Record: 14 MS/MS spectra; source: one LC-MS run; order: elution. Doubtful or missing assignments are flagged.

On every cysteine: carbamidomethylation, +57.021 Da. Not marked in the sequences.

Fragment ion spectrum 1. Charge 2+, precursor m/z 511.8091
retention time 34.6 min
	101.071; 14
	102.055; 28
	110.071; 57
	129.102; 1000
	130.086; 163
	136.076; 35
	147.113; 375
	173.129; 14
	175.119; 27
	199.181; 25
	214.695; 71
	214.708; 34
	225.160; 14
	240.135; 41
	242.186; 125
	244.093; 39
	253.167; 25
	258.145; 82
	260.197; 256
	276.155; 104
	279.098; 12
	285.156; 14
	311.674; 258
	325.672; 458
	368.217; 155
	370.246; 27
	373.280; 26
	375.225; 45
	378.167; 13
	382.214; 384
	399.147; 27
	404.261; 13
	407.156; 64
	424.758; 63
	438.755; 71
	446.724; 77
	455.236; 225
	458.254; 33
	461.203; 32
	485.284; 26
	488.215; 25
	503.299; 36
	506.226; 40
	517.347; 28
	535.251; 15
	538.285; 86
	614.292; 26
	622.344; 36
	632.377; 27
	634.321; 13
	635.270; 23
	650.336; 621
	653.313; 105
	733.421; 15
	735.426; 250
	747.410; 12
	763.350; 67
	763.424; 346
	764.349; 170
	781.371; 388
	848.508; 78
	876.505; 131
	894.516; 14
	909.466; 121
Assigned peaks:
y1-H2O: 129.102
y1-NH3: 130.086
y1: 147.113
b2-NH3: 225.160
b2: 242.186
y2: 260.197
b5^2: 325.672
y3: 373.280
b6^2: 382.214
b7^2: 438.755
b4-H2O: 485.284
b4: 503.299
a5: 622.344
b5: 650.336
a6: 735.426
b6: 763.424
a7: 848.508
b7: 876.505
y7: 894.516
Rank 1: KINFM[Oxidation]LIK (0.50)

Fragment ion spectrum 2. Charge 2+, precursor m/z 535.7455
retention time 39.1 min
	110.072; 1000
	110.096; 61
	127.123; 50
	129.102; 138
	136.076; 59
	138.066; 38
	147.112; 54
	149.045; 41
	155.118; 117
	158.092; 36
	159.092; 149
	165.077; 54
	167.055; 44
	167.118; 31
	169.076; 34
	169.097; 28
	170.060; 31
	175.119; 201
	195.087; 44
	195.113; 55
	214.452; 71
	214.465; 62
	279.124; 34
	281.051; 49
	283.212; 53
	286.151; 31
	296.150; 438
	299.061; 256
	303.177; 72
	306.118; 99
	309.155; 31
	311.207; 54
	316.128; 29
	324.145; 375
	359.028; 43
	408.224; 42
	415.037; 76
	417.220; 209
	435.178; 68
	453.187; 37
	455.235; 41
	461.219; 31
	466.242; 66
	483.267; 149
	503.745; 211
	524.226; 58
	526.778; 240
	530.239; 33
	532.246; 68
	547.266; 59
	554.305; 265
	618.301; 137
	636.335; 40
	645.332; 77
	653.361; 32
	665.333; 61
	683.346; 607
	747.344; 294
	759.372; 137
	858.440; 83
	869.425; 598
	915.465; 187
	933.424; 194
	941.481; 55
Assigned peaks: none made
Rank 1: no confident match

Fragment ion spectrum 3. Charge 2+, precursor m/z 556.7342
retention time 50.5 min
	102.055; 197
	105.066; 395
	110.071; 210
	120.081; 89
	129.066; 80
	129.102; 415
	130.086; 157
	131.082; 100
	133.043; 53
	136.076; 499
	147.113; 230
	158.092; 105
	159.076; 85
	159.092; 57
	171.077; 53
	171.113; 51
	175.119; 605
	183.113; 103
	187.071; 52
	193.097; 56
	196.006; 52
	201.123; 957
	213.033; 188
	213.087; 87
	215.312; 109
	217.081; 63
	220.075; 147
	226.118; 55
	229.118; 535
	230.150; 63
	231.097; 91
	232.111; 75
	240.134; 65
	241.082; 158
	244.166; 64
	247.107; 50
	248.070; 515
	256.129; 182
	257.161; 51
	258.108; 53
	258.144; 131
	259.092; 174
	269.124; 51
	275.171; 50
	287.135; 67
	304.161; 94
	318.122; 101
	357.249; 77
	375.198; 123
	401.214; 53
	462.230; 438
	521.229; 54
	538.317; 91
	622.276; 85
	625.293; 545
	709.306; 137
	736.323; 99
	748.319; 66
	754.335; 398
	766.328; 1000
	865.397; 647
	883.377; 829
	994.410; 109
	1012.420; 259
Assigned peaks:
immonium C(cam): 133.043
y1-NH3: 158.092
immonium W: 159.092
y1: 175.119
a2: 220.075
b2: 248.070
y2-NH3: 318.122
y3: 521.229
y4: 622.276
y5: 709.306
y6-H2O: 748.319
y6: 766.328
y7: 865.397
Rank 1: SCVGSTWCR (0.95)
Mods: only the fixed ones | Theoretical neutral mass: 1111.4539 Da

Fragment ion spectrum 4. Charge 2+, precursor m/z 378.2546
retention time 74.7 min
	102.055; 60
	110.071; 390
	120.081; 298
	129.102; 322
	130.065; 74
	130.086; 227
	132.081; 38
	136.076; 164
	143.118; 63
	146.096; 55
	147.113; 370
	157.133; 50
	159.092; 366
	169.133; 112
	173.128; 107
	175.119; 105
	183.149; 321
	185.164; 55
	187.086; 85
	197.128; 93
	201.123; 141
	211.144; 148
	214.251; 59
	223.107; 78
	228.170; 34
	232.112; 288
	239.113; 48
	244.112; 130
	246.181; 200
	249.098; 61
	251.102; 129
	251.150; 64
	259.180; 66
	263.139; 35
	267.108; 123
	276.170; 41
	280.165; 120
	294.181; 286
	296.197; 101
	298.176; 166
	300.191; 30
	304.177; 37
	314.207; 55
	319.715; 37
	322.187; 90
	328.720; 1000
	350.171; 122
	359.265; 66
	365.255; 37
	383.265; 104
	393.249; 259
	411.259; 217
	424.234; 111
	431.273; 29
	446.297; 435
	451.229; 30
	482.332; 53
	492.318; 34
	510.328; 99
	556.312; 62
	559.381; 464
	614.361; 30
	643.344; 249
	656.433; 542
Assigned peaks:
y1-H2O: 129.102
y1-NH3: 130.086
y1: 147.113
a2: 169.133
b2: 197.128
y2-H2O: 228.170
y2: 246.181
int. PLS-H2O: 280.165
int. LSL-H2O: 296.197
int. PLS: 298.176
int. SLV: 300.191
int. LSL: 314.207
y6-H2O^2: 319.715
y6^2: 328.720
y3: 359.265
int. PLSL: 411.259
y4: 446.297
a5: 482.332
b5-H2O: 492.318
b5: 510.328
y5: 559.381
y6: 656.433
Rank 1: VPLSLVK (0.50); or VPISLVK (0.50)

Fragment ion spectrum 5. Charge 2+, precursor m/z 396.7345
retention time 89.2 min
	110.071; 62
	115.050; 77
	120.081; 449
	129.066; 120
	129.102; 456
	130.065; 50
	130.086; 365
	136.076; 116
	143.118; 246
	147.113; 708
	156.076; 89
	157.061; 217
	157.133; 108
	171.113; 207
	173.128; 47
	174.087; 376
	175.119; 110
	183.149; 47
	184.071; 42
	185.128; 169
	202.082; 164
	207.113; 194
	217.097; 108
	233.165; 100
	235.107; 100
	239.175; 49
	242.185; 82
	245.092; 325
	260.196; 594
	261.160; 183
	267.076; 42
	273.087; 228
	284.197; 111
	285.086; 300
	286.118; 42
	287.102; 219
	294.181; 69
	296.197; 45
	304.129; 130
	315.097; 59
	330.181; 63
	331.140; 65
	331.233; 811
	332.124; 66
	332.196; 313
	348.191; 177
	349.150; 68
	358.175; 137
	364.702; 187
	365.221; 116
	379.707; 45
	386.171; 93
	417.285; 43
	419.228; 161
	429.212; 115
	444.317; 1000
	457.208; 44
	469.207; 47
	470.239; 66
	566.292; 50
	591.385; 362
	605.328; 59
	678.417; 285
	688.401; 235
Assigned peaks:
immonium F: 120.081
y1-H2O: 129.102
y1-NH3: 130.086
y1: 147.113
int. LA-CO: 157.133
a2: 174.087
b2-H2O: 184.071
int. LA: 185.128
b2: 202.082
int. SF-CO: 207.113
int. SF-H2O: 217.097
int. FL-CO: 233.165
int. SF: 235.107
y2-H2O: 242.185
y2: 260.196
int. FL: 261.160
y5^2: 296.197
int. SFL-H2O: 330.181
b3-H2O: 331.140
y3: 331.233
b3-NH3: 332.124
int. FLA: 332.196
int. SFL: 348.191
b3: 349.150
int. SFLA: 419.228
y4: 444.317
y5: 591.385
y6: 678.417
Rank 1: NSFLALK (0.95)
Mods: none | Theoretical neutral mass: 791.4541 Da

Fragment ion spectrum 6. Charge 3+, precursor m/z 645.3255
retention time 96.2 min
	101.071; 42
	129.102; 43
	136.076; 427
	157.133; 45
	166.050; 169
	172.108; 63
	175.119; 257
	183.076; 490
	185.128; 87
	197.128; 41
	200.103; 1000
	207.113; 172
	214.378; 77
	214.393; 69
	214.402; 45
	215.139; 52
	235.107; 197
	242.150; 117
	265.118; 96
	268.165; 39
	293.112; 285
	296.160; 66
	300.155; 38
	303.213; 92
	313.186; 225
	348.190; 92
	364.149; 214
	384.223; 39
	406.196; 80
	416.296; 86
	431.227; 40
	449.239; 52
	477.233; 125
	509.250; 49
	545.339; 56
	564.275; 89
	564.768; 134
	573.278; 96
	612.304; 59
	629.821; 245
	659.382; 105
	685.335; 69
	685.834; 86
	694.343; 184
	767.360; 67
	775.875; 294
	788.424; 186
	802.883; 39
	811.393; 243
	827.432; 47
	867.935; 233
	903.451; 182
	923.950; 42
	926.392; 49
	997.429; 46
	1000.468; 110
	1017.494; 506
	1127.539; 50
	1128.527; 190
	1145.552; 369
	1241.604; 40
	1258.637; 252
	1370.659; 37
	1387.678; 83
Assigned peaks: none made
Rank 1: no confident match

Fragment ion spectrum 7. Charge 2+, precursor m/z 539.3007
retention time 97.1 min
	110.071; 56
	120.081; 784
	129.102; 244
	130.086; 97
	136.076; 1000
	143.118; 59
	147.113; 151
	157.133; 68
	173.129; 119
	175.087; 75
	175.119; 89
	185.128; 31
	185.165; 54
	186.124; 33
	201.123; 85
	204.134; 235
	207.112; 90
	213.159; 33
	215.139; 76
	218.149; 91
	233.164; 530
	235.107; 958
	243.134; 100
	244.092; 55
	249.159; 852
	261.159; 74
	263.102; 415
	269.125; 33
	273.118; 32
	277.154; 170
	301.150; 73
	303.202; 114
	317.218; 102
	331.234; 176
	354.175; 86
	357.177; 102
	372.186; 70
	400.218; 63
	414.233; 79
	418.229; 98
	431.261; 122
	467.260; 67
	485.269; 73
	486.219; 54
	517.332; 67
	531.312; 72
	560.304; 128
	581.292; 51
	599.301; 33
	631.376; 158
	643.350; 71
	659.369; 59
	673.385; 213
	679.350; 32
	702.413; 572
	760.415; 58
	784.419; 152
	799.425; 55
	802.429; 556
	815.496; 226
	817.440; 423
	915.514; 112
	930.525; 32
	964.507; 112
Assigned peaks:
immonium F: 120.081
y1-H2O: 129.102
y1-NH3: 130.086
y1: 147.113
y2-H2O: 186.124
y2: 204.134
a2: 233.164
b2: 261.159
y3: 303.202
int. QID: 357.177
y4-H2O: 400.218
y4: 418.229
y5: 531.312
b6-NH3: 643.350
y6: 659.369
y7: 760.415
y8-H2O: 799.425
y8: 817.440
y9: 964.507
Rank 1: LFGTQIDVGK (0.99)
Mods: none | Theoretical neutral mass: 1076.5866 Da

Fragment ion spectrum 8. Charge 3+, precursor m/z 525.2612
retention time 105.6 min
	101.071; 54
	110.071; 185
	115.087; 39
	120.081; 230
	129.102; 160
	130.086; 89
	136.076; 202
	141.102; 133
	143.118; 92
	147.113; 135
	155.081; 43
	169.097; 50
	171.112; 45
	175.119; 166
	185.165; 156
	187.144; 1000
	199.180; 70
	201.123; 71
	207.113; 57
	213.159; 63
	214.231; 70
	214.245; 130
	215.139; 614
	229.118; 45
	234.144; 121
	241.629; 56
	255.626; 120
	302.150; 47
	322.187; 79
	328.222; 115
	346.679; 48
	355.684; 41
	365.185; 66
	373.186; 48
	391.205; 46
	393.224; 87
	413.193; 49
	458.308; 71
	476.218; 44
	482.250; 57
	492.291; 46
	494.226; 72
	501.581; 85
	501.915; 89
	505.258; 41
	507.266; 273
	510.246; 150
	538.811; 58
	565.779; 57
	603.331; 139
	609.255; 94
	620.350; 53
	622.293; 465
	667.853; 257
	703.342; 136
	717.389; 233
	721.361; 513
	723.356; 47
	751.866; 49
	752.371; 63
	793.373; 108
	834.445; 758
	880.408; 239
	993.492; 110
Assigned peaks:
immonium H: 110.071
immonium F: 120.081
y1-H2O: 129.102
y1-NH3: 130.086
a2: 141.102
y1: 147.113
b2: 169.097
y2-NH3: 201.123
y3: 365.185
b4: 373.186
y4-H2O: 476.218
y4: 494.226
y14^3: 501.581
y14^3 isotope: 501.915
y10^2: 565.779
y5: 609.255
y13^2: 703.342
y14^2: 751.866
y14^2 isotope: 752.371
y8: 880.408
y9: 993.492
Rank 1: APGFAHLASLDEM[Oxidation]AK (0.98)
Mods: oxidation on M13 | Theoretical neutral mass: 1572.7606 Da

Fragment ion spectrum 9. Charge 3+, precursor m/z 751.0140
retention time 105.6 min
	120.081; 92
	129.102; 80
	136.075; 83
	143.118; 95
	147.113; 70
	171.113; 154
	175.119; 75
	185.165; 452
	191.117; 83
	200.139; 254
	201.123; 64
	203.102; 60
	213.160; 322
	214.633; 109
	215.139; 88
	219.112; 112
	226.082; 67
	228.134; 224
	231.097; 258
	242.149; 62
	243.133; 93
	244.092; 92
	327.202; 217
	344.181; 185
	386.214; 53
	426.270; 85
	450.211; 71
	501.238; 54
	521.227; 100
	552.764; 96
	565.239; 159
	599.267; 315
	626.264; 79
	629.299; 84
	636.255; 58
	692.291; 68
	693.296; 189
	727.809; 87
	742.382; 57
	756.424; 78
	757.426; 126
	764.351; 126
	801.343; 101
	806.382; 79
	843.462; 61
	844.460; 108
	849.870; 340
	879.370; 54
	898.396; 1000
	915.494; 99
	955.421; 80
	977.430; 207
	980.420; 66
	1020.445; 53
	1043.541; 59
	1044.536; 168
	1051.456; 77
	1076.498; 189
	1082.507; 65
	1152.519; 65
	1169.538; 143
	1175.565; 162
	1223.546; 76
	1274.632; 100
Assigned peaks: none made
Rank 1: no peptide assigned

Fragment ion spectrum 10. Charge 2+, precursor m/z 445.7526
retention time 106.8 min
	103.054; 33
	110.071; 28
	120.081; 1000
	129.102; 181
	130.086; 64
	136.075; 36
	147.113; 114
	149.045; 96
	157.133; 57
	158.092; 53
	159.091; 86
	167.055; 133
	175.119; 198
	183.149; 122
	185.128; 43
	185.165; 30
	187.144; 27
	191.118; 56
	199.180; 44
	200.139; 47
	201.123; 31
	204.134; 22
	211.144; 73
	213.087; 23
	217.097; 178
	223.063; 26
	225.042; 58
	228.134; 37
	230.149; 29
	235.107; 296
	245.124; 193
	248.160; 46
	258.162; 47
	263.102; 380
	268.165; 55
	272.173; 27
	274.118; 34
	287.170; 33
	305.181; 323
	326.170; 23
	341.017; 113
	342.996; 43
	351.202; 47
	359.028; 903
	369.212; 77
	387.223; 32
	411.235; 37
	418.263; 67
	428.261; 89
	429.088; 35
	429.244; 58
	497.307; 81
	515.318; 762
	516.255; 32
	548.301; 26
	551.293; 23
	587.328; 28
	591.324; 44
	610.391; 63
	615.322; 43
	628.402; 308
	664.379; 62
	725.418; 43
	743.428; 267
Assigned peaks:
immonium F: 120.081
y1-H2O: 129.102
y1-NH3: 130.086
y1: 147.113
a2: 235.107
y5^2: 258.162
b2: 263.102
int. IGP: 268.165
int. TIGP: 369.212
y5-H2O: 497.307
y5: 515.318
y6-H2O: 610.391
y6: 628.402
y7-H2O: 725.418
y7: 743.428
Rank 1: FDITIGPK (0.60)

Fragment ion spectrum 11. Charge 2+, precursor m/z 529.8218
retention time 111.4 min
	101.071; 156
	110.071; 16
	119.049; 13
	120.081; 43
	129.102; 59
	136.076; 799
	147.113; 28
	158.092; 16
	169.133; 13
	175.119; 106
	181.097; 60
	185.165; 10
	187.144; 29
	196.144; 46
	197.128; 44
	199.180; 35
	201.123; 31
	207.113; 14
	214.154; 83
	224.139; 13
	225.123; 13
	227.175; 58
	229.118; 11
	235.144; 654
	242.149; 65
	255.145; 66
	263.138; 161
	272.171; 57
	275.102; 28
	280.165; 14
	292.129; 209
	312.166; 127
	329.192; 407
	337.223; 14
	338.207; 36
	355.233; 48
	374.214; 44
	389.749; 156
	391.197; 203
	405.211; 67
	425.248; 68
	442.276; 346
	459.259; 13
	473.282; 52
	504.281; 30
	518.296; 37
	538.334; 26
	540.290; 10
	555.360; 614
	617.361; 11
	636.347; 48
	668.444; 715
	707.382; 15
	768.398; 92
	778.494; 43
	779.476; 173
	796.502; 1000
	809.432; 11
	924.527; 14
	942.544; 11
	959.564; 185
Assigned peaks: none made
Rank 1: no confident match

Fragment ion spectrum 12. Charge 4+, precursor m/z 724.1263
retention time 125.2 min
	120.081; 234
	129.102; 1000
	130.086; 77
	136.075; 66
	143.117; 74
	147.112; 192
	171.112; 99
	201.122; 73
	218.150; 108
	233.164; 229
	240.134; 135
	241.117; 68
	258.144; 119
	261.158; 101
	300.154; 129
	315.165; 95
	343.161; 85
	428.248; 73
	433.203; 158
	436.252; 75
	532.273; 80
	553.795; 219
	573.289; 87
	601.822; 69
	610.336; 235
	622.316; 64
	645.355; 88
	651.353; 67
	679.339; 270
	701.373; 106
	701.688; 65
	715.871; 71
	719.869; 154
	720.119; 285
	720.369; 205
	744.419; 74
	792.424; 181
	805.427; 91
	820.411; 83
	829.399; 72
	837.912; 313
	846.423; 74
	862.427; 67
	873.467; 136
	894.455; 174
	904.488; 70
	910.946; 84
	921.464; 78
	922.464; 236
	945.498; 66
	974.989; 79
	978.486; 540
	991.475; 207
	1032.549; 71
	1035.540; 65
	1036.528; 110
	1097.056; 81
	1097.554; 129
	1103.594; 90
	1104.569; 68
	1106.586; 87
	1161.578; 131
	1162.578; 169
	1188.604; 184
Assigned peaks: none made
Rank 1: no peptide assigned

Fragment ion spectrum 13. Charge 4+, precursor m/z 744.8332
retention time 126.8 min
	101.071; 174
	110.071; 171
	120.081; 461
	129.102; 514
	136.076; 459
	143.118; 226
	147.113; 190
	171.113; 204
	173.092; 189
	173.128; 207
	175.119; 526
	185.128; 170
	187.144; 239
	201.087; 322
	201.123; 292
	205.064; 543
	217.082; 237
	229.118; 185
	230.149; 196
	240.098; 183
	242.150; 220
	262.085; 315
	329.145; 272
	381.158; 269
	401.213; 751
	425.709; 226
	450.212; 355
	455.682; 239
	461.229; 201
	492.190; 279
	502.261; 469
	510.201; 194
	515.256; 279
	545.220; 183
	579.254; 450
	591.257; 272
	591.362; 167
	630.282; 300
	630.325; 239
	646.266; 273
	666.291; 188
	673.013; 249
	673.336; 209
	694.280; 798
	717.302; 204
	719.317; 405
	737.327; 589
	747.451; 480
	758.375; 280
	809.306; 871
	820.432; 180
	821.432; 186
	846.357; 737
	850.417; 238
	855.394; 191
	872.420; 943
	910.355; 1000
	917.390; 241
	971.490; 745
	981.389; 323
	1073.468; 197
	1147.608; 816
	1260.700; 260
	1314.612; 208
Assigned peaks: none made
Rank 1: no confident match

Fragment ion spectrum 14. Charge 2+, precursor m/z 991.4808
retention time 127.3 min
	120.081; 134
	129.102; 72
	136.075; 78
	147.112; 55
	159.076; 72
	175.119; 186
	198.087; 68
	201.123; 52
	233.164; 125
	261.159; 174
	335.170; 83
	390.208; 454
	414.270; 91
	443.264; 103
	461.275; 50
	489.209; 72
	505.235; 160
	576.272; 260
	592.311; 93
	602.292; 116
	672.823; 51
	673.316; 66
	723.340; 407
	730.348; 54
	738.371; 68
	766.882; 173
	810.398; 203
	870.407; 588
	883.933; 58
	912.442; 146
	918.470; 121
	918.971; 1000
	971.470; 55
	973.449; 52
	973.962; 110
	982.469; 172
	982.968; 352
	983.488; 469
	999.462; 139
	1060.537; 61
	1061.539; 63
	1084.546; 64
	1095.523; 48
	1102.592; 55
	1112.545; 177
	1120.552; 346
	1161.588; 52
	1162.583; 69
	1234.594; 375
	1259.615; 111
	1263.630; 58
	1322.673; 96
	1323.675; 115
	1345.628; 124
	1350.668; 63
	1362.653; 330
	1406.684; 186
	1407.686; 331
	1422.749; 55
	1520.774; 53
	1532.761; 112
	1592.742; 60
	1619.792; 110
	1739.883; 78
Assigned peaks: none made
Rank 1: no reliable match

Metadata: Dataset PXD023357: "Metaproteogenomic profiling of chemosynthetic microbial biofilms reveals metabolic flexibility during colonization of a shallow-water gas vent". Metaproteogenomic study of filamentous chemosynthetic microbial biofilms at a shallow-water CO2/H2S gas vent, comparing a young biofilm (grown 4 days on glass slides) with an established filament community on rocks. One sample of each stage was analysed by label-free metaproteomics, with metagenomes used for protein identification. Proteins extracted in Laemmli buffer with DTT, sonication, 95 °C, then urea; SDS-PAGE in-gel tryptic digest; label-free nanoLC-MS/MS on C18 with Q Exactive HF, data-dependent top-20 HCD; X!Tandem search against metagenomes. For digestion, trypsin was used.